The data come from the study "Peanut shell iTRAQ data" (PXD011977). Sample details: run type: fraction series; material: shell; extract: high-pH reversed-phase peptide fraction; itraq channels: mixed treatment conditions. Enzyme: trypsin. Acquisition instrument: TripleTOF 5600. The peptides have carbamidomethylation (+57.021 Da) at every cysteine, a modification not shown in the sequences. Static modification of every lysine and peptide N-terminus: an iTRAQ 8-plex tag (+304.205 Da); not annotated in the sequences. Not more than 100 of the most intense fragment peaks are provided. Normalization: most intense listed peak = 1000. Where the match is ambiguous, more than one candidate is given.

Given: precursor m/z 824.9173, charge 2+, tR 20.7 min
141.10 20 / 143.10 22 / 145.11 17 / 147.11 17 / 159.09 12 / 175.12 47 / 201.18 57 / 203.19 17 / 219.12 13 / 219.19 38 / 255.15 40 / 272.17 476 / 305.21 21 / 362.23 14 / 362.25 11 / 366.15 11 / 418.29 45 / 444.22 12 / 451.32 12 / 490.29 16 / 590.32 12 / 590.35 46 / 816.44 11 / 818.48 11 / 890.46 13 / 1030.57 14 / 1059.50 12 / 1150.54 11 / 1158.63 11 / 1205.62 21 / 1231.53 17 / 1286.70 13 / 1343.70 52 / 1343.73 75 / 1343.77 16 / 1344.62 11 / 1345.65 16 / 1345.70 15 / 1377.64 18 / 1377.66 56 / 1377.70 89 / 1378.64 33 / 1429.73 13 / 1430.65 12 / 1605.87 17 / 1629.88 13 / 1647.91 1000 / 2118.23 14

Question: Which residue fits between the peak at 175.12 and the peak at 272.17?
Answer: They sit 97.05 apart, and that matches proline (P) (residue mass 97.05).

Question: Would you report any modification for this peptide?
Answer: None to report.

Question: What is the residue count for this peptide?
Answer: Residues: 12.

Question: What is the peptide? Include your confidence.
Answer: LGDWNTVDGDPR (prob. 99%)

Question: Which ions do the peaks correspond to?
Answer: imm. W at 159.09, y(1) at 175.12, y(2)-17 at 255.15, y(2) at 272.17, intact tag at 305.21, b(1) at 418.29, y(4) at 444.22, b(3) at 590.35, b(5) at 890.46, y(9) at 1059.50, b(8) at 1205.62, y(11) at 1231.53, b(10) at 1377.66